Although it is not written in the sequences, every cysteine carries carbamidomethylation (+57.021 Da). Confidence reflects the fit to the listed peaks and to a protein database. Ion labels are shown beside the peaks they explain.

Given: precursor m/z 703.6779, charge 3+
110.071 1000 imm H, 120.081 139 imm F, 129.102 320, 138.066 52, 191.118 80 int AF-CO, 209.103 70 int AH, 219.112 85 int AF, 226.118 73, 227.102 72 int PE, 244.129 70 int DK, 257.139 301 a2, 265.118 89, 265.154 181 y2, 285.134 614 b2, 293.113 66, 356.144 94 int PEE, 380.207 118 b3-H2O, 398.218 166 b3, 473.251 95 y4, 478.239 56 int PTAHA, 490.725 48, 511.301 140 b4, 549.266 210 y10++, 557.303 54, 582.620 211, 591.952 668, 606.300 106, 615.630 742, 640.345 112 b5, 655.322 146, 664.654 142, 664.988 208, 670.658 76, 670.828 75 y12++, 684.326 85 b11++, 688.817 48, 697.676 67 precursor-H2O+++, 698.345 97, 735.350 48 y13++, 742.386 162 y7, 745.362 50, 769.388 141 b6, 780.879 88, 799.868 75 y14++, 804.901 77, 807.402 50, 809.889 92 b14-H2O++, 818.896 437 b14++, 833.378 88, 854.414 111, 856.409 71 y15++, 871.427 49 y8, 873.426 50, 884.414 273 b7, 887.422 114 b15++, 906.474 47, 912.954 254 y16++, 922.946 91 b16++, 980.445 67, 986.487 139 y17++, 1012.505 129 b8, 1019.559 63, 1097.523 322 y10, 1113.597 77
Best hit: HFLLEEDKPEEPTAHAFV (confidence 0.99)
Molecular formula: C97H141N23O30
Theoretical neutral mass: 2108.0215 Da
Cleavages seen: 13 of 17
Protein: Fatty acid synthase (FASN, P49327)
Order taken from the database: P9-E10, P12-A14, F17-V18

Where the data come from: Sample species: Homo sapiens. Sample conditions: clinical group: histologically normal; time: adult; material: liver; extract: basic reversed-phase peptide fractionation; method: basic reversed-phase fractionation, LTQ Orbitrap Velos; fraction: 14. The fragments were produced by HCD.